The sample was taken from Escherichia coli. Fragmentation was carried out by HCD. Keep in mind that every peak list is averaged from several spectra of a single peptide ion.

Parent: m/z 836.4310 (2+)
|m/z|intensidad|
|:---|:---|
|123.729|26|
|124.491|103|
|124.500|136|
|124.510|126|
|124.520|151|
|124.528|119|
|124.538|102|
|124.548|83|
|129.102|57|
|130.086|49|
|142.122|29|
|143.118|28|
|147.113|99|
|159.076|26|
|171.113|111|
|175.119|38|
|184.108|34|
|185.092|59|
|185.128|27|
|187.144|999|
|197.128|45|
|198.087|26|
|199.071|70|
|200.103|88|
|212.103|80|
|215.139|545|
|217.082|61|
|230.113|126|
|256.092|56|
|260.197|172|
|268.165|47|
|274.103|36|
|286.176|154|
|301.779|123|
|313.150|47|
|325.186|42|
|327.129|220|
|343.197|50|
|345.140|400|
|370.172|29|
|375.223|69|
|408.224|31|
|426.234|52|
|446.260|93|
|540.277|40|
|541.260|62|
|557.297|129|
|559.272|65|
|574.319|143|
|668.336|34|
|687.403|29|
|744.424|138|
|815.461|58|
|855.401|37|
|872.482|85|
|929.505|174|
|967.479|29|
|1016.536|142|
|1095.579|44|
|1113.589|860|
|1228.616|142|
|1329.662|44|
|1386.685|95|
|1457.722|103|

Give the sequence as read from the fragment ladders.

Neutral mass 1670.847 Da (precursor m/z 836.4310, 2+).

y ladder from the C-terminus, baseline water + proton = 19.018:
y1 147.113: +128.095 = K
y2 260.197: +113.084 = L/I
y3 375.223: +115.026 = D
y4 446.260: +71.037 = A
y5 574.319: +128.059 = Q
y6 687.403: +113.084 = L/I
y7 744.424: +57.021 = G
y8 815.461: +71.037 = A
y9 872.482: +57.021 = G
y10 929.505: +57.023 = G
y11 1016.536: +87.031 = S
y12 1113.589: +97.053 = P
y13 1228.616: +115.027 = D
y14 1329.662: +101.046 = T
y15 1386.685: +57.023 = G
y16 1457.722: +71.037 = A
MH+ exceeds the last y ion by 214.13, corresponding to a gap, perhaps L/I + T

b series read N-terminus first; origin at a proton (1.007):
b2 215.139: +214.132 = a gap, perhaps L/I + T
b3 286.176: +71.037 = A
b4 343.197: +57.021 = G
b6 559.272: +216.075 = a gap, perhaps C + L/I, or D + T, or E + S

So far the sequence reads [gap 214.132]AGTDPSGGAGLQADLK, with masses in place of the unread parts. L stands for leucine or isoleucine, which have the same mass.

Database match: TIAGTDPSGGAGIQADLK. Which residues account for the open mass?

214.132: TI, 214.132 by calculation
The peptide's calculated mass is 1670.848 Da.

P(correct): 99%
Fragment ions:
  129.10 y1-18
  130.09 y1-17
  143.12 int GI-28
  147.11 y1
  159.08 int GT
  171.11 int GI
  185.09 int PS
  185.13 int IA
  187.14 a2
  197.13 b2-18
  199.07 int TD-18
  200.10 int QA
  212.10 int AGT-18
  215.14 b2
  217.08 int TD
  230.11 int AGT
  256.09 int GTD-18
  260.20 y2
  268.17 b3-18
  274.10 int GTD
  286.18 b3
  325.19 b4-18
  343.20 b4
  345.14 int AGTD
  370.17 int PSGGA
  375.22 y3
  426.23 b5-18
  446.26 y4
  541.26 b6-18
  557.30 y12(2+)
  559.27 b6
  574.32 y5
  687.40 y6
  744.42 y7
  815.46 y8
  872.48 y9
  929.51 y10
  1016.54 y11
  1095.58 y12-18
  1113.59 y12
  1228.62 y13
  1329.66 y14
  1386.69 y15
  1457.72 y16